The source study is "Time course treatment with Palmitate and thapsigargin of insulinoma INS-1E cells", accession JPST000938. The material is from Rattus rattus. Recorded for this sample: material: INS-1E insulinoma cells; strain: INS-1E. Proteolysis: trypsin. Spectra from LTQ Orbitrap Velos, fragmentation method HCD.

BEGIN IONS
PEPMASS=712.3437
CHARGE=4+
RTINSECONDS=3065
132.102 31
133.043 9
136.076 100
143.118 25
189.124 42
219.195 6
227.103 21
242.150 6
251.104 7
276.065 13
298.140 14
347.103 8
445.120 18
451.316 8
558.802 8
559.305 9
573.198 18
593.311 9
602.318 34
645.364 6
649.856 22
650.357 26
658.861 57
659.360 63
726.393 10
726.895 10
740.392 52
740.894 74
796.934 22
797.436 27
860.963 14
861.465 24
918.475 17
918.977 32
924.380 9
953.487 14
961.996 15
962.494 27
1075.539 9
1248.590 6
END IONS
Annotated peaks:
  132.10 y1
  189.12 y2
  924.38 y8
  558.80 b6^2
  602.32 b7^2
  658.86 b8^2
  740.39 b9^2
  796.93 b10^2
  860.96 b11^2
  918.48 b12^2
  962.00 b13^2
  593.31 b7-H2O^2
  649.86 b8-H2O^2
  953.49 b13-NH3^2
  227.10 internal-PE
  242.15 internal-LQ
  276.07 internal-C(cam)D
  298.14 internal-PEA
  347.10 internal-AC(cam)D
  573.20 internal-PEAC(cam)D
  133.04 immonium C(cam)
  136.08 immonium Y
  559.31 b6^2+i
  650.36 b8-H2O^2+i
  659.36 b8^2+i
  740.89 b9^2+i
  797.44 b10^2+i
  861.47 b11^2+i
  918.98 b12^2+i
  962.49 b13^2+i
Sequence: (itraq8)-TYRDYLSLYLQDSPEAC(cam)DYGL
Probability correct: 0.99
Mods: an iTRAQ 8-plex tag on the N-terminus and carbamidomethylation on C17; Formula: C120[13C]7H188N29[15N]O42S; Theoretical neutral mass: 2845.3423 Da; Error: +1.2 ppm; Intensity explained: 88%; Bond coverage: 10 of 20; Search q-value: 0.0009; Order taken from the database: T1-L6, P14-Y19